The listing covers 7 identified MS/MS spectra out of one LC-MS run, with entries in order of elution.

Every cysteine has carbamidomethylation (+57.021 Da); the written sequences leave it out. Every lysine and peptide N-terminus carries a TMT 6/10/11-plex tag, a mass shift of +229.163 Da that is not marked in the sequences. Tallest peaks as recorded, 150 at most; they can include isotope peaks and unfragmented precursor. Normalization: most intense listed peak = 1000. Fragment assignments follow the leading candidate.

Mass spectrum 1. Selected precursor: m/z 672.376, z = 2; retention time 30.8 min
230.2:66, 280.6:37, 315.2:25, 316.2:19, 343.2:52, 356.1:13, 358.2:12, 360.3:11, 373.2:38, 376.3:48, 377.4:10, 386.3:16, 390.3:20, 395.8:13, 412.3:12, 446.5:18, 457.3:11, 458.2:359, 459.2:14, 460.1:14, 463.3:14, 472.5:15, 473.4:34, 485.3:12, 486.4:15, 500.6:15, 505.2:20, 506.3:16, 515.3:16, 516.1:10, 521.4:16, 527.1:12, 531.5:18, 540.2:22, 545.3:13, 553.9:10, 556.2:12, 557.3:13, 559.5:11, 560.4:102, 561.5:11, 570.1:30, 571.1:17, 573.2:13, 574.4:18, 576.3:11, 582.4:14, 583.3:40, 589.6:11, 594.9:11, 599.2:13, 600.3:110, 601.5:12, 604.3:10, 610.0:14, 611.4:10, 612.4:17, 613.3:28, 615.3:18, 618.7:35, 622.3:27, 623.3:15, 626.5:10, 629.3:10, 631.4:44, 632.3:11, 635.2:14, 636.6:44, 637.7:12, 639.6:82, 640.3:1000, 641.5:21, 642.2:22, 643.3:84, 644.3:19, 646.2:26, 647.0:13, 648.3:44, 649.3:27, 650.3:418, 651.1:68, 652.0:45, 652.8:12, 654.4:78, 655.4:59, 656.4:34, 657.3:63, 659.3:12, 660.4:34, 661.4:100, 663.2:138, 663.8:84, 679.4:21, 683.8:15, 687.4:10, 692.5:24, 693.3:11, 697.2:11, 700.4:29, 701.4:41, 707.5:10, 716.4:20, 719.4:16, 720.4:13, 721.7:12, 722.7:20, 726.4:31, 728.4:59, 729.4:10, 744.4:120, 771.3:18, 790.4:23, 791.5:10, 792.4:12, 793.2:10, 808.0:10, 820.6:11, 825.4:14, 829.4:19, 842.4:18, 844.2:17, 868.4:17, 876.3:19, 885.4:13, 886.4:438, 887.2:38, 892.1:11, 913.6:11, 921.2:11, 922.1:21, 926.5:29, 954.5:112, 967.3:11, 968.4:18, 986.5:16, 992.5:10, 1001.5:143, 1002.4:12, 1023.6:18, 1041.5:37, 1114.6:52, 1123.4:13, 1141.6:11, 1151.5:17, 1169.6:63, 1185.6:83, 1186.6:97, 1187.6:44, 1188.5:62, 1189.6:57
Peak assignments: y5 at 600.3 | y6 +T at 701.4 | y8 +GQ at 886.4 | y9 +D at 1001.5 | b1 +L at 343.2 | b2 +D at 458.2 | b4 +GQ at 643.3 | b5 +T at 744.4 | b7 +PI at 954.5 | b8 +S at 1041.5 | b9 +Q at 1169.6 | y3-NH3 at 373.2 | y5-NH3 at 583.3 | b5-H2O at 726.4 | a1 at 315.2 | a7 at 926.5 | p-H2O^2 at 663.2 | b2 isotope at 459.2 | y5 isotope at 601.5 | b4 isotope at 644.3 | y8 isotope at 887.2 | y9 isotope at 1002.4
Top hit: LDGQTPISQR, probability 99%
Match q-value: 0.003

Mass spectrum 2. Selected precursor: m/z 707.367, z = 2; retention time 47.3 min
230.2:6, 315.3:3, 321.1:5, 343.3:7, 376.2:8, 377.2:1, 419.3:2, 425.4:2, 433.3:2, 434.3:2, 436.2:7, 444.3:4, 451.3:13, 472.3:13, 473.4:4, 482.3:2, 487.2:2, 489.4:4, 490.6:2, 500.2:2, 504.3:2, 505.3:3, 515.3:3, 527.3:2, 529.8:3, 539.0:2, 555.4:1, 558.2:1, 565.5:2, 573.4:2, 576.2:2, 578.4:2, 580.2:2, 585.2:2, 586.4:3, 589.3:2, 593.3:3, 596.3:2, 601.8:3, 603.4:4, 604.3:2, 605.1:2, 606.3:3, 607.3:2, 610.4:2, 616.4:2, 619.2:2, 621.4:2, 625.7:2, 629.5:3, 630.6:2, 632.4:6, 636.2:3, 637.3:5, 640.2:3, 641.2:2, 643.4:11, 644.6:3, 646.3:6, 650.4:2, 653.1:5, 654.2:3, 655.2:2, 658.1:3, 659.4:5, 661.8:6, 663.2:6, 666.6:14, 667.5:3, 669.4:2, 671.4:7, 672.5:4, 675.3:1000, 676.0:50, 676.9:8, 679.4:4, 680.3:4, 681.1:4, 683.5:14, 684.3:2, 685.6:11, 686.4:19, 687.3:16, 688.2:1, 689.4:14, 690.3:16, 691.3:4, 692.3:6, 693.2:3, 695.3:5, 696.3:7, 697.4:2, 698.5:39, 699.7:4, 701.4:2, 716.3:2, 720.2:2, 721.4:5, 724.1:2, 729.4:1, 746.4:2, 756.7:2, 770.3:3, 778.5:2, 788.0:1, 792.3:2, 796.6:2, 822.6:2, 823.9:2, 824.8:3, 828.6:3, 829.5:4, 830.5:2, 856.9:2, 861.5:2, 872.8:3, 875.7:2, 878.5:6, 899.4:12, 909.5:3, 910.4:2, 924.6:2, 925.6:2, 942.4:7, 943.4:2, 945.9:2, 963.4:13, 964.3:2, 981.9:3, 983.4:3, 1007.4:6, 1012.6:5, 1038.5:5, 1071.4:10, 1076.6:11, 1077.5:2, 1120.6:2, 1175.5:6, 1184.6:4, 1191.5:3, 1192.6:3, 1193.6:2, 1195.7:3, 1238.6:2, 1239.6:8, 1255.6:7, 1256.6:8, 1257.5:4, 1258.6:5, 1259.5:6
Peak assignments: p-H2O^2 at 698.5
Top hit: LENTM[Oxidation]ELYR, probability 90%
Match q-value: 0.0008

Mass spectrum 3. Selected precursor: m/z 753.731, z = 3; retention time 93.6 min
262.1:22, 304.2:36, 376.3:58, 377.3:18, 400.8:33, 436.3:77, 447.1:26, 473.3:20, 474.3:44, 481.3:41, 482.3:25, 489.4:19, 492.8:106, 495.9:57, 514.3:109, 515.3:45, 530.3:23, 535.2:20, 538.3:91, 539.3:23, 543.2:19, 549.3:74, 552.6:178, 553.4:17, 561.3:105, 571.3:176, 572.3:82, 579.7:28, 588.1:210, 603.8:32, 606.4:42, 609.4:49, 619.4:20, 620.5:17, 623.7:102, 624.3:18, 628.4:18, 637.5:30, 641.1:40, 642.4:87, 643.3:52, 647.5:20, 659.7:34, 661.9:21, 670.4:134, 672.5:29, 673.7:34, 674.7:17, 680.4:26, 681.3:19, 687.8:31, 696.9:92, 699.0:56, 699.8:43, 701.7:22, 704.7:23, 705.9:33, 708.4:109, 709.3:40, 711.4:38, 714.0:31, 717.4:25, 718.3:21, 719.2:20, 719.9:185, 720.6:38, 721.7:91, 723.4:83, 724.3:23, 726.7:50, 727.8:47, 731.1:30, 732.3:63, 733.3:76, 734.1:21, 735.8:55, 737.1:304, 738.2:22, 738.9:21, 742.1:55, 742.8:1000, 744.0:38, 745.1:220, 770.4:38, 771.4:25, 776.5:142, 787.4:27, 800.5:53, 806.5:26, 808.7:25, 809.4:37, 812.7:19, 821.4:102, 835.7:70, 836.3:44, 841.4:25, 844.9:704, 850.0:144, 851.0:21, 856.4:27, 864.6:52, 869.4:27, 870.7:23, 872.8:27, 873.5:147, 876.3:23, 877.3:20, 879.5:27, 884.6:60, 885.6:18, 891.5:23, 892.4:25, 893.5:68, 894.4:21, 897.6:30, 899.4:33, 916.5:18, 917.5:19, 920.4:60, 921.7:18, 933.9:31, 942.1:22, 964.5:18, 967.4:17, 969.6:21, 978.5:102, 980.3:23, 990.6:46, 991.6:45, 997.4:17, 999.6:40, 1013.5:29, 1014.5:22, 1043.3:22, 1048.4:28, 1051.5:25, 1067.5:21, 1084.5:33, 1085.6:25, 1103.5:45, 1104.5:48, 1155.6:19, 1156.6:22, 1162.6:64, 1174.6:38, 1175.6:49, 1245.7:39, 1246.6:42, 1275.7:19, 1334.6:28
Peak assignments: y2 +SR at 262.1 | y4 +PD at 474.3 | y5 +S at 561.3 | y6 +F at 708.4 | y7 +L at 821.4 | y8 +V at 920.4 | y10 +NQ at 1162.6 | y11 +I at 1275.7 | b5 at 800.5 | b7^2 +AL at 492.8 | b10^2 +INQ at 670.4 | b11^2 +V at 719.9 | b12^2 +L at 776.5 | b13^2 +F at 850.0 | y13-H2O^2 or y13-NH3^2 at 721.7 | y6 isotope at 709.3
Top hit: M[Oxidation]TGHQALINQVLFSPDSR, probability 99%
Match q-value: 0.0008

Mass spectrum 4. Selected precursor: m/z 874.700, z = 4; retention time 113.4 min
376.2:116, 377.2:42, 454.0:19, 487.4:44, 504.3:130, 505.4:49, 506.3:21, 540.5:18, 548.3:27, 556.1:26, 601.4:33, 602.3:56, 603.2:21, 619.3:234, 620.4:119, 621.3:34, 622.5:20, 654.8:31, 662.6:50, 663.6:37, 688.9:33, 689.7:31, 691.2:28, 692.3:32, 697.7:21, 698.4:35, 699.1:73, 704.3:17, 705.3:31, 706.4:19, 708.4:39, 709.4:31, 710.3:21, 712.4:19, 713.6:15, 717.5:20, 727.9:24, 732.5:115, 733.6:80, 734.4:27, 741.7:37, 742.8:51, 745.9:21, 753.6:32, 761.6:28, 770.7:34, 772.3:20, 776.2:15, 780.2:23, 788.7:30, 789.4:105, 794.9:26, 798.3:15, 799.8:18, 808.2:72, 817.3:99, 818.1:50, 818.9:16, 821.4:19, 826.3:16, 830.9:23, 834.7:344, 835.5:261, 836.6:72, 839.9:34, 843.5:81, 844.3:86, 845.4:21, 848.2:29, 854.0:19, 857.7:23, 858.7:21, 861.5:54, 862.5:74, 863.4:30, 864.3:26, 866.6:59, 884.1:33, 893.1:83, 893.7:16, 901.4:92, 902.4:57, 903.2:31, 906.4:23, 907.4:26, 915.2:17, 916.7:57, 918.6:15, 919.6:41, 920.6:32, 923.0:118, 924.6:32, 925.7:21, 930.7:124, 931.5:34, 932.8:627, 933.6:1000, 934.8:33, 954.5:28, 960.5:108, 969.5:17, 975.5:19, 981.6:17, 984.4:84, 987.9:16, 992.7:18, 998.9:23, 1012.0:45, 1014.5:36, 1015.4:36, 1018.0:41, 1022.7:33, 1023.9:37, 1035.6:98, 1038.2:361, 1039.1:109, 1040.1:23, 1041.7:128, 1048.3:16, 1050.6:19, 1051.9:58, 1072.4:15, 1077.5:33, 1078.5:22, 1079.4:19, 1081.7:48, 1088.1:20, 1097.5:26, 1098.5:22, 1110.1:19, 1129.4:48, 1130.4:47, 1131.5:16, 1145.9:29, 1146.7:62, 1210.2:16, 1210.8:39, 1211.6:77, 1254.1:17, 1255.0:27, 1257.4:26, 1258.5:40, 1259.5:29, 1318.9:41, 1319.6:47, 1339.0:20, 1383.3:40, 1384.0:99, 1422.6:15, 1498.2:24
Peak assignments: y1 +K at 376.2 | y2 +Q at 504.3 | y3 +D at 619.3 | y4 +L at 732.5 | y5 +E at 861.5 | y7 +SE at 1077.5 | y12^2 at 817.3 | b5 at 705.3 | b15^2 at 834.7 | b17^2 +PV at 932.8 | y5-H2O at 843.5 | y1 isotope at 377.2 | y2 isotope at 505.4 | y3 isotope at 620.4 | y7 isotope at 1078.5
Top hit: SSVSDAPVHITASGEPVPISEESEELDQK, probability 99%
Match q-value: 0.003

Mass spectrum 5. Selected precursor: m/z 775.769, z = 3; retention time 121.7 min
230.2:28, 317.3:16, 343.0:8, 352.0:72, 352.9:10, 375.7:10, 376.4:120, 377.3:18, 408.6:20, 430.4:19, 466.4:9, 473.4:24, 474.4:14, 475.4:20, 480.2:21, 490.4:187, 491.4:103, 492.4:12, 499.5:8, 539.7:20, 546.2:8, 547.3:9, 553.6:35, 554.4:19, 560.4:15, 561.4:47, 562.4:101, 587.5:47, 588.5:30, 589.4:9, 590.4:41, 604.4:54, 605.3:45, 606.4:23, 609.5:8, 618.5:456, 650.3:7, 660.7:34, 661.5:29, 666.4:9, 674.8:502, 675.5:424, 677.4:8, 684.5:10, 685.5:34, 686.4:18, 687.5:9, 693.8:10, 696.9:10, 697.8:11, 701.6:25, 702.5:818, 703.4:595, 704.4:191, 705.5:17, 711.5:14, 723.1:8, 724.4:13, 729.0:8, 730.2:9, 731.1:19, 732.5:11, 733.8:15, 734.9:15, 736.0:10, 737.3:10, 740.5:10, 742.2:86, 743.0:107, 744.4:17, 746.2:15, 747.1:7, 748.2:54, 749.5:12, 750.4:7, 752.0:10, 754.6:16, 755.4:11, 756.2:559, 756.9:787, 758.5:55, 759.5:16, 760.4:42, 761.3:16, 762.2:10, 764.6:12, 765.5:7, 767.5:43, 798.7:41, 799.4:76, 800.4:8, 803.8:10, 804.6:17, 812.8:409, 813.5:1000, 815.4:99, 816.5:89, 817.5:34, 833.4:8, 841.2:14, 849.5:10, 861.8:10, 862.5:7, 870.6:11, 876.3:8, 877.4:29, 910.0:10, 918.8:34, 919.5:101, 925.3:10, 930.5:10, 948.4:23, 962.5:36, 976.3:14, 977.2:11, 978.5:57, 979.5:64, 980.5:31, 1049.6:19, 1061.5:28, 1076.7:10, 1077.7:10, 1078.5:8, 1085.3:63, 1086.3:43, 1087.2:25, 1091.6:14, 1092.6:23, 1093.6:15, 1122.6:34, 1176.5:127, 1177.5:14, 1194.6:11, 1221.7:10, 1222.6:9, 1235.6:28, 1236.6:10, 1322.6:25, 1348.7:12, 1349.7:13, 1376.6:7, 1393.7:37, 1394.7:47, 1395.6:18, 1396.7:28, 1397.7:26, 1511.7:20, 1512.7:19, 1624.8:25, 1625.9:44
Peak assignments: y1 +K at 376.4 | y2 +N at 490.4 | y4 +PD at 702.5 | y5 +I at 815.4 | y6 +Y at 978.5 | b1 +K at 587.5 | b3 +PN at 798.7 | b7^2 at 674.8 | b8^2 +Y at 756.2 | b9^2 +I at 812.8 | b11^2 +PD at 918.8 | y2-NH3 at 473.4 | y4-NH3 at 685.5 | y11-NH3 at 1624.8 | y1 isotope at 377.3 | y4-NH3 isotope at 686.4
Top hit: KPNCFELYIPDNK, probability 99%
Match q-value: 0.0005

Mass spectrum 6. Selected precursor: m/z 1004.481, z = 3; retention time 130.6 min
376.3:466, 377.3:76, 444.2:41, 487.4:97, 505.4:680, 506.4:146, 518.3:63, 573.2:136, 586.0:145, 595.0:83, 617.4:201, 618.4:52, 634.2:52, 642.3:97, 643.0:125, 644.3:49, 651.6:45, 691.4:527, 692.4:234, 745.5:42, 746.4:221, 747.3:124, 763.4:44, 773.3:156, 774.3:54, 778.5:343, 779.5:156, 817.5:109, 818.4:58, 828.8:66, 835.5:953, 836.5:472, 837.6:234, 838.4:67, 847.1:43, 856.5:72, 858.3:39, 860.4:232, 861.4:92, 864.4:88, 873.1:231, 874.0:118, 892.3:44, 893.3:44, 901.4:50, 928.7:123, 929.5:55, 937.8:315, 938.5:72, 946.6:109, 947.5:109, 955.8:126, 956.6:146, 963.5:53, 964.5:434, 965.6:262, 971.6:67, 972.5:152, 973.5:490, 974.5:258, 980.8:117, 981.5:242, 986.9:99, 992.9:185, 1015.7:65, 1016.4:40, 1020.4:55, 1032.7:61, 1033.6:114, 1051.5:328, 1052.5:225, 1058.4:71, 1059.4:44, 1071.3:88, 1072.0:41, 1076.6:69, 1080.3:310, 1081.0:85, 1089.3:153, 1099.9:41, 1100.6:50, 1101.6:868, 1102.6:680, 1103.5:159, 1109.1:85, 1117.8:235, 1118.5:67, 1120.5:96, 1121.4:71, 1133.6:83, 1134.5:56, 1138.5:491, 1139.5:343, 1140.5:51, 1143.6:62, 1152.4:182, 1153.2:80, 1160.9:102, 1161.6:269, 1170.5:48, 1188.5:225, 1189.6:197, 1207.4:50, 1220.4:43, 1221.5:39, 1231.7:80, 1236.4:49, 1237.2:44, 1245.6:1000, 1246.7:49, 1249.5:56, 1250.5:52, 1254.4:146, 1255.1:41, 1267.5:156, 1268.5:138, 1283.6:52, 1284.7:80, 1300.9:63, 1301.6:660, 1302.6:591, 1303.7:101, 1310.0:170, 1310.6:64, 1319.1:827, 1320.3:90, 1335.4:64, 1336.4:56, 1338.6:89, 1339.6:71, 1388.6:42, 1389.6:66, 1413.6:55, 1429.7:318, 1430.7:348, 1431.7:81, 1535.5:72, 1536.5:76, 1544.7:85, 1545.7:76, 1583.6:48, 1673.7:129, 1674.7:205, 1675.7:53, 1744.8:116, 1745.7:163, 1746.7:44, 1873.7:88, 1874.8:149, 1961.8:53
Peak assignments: y1 +K at 376.3 | y2 +E at 505.4 | y3 +W at 691.4 | y4 +S at 778.5 | y5 +G at 835.5 | y6 +E at 964.5 | y7 +S at 1051.5 | y8 +S at 1138.5 | y9 +E at 1267.5 | y10 +A at 1338.6 | y15^2 at 955.8 | y17^2 +LQ at 1076.6 | y18^2 +N at 1133.6 | b2 +CQ at 518.3 | b3 +V at 617.4 | b4 +E at 746.4 | b5 +N at 860.4 | b6 +L at 973.5 | b7 +Q at 1101.6 | b8 +S at 1188.5 | b8^2 at 595.0 | b9 +L at 1301.6 | b10 +Q at 1429.7 | b11 +D at 1544.7 | b12 +E at 1673.7 | b13 +A at 1744.8 | b13^2 at 873.1 | b14^2 +E at 937.8 | b17^2 +SSE at 1089.3 | b18^2 +G at 1117.8 | b20^2 +SW at 1254.4 | b21^2 +E at 1319.1 | y5-H2O at 817.5 | y7-H2O at 1033.6 | y8-H2O at 1120.5 | y9-H2O at 1249.5 | b8-H2O at 1170.5 | b9-H2O at 1283.6 | b9-NH3 at 1284.7 | b17-H2O^2 at 1080.3 | y2-H2O or b6^2 at 487.4 | y1 isotope at 377.3 | y2 isotope at 506.4 | b3 isotope at 618.4 | y3 isotope at 692.4 | b4 isotope at 747.3 | y4 isotope at 779.5 | y5 isotope at 836.5 | b5 isotope at 861.4 | y6 isotope at 965.6 | b6 isotope at 974.5 | y7 isotope at 1052.5 | b7 isotope at 1102.6 | y8-H2O isotope at 1121.4 | y8 isotope at 1139.5 | b8 isotope at 1189.6 | y9-H2O isotope at 1250.5 | y9 isotope at 1268.5 | b9 isotope at 1302.6 | y10 isotope at 1339.6 | b10 isotope at 1430.7 | b11 isotope at 1545.7
Top hit: CQVENLQSLQDEAESSEGSWEK, probability 99%
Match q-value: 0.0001

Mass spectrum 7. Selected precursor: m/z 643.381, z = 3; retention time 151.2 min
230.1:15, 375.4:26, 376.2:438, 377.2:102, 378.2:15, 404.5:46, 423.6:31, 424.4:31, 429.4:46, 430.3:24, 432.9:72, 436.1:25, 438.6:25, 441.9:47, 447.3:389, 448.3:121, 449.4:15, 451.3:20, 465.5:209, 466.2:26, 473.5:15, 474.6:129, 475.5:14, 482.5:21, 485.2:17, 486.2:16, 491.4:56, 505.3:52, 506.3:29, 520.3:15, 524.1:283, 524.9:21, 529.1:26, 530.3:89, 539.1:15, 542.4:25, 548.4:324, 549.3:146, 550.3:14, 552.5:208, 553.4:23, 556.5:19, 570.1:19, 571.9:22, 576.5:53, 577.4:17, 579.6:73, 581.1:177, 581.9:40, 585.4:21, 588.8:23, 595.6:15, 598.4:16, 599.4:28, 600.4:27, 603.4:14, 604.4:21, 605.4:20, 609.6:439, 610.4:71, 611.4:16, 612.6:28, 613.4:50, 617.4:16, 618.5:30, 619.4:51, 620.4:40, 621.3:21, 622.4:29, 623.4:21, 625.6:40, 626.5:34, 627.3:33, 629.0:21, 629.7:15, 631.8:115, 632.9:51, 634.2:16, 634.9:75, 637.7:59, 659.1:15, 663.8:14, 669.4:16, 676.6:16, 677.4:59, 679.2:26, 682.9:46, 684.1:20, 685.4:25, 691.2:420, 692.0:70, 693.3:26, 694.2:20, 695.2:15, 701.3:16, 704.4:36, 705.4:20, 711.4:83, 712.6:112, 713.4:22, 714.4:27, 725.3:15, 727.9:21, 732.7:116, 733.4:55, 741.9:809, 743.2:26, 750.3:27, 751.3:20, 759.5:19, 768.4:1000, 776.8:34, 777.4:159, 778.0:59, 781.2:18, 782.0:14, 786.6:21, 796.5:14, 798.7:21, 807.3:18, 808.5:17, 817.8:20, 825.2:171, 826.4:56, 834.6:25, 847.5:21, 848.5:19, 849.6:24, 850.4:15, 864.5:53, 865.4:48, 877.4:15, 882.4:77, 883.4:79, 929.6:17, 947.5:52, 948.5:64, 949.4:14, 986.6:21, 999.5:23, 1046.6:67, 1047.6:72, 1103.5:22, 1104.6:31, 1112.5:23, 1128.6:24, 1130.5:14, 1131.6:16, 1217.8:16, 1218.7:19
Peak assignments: y1 +K at 376.2 | y2 +A at 447.3 | y3 +T at 548.4 | y4 +Y at 711.4 | y5 +G at 768.4 | y7 +GG at 882.4 | b3 +YLI at 619.4 | b7 at 947.5 | b7^2 at 474.6 | b8 +V at 1046.6 | b8^2 at 524.1 | b9^2 +G at 552.5 | b10^2 +G at 581.1 | b11^2 +G at 609.6 | b12^2 +Y at 691.2 | b14^2 +TA at 777.4 | y3-H2O at 530.3 | b4-H2O at 714.4 | b7-H2O^2 at 465.5 | y1 isotope at 377.2 | y2 isotope at 448.3 | y3 isotope at 549.3
Top hit: YLILGSAVGGGYTAK, probability 99%
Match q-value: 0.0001

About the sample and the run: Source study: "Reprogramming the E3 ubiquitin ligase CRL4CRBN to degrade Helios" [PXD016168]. The sample was taken from Homo sapiens. The peptides result from digestion with trypsin. The instrument in this experiment was Orbitrap Fusion Lumos; ions were fragmented by CID. Fragment tolerance: 0.5 m/z.